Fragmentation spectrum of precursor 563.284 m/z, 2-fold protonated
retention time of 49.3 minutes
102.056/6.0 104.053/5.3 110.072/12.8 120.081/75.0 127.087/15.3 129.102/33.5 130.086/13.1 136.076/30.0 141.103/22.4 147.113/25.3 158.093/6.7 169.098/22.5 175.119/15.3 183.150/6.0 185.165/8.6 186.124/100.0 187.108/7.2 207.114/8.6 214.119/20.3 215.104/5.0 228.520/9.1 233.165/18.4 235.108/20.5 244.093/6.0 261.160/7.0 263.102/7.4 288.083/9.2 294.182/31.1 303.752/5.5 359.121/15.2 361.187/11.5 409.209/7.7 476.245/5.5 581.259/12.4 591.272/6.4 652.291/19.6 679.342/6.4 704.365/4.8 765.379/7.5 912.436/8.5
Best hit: NVFIAGDDFK
Assignment confidence: secure
Runners-up: none found
Modifications: none
Calculated mass: 1124.5502 Da
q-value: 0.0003
Protein match: Inositol-3-phosphate synthase (Inos, O97477)
Residues: 300-309
Species: Drosophila melanogaster
Order not fixed by the main ion series: N1-V2, G6-D7
Fragment assignments: 120.081 (immonium F) | 129.102 (y1-H2O) | 130.086 (y1-NH3) | 147.113 (y1) | 186.124 (a2) | 214.119 (b2) | 233.165 (int. FI-CO) | 235.108 (int. DF-CO) | 244.093 (int. AGD) | 261.160 (int. FI) | 263.102 (int. DF) | 288.083 (int. GDD) | 294.182 (y2) | 359.121 (int. AGDD) | 361.187 (b3) | 409.209 (y3) | 581.259 (y5) | 652.291 (y6) | 765.379 (y7)

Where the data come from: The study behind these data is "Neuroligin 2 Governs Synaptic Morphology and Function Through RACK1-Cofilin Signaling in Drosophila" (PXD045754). The specimen is from Drosophila melanogaster. Sample conditions: extract: affinity pull-down. Cleaved with trypsin. Mass spectrometer Q Exactive, fragmentation HCD.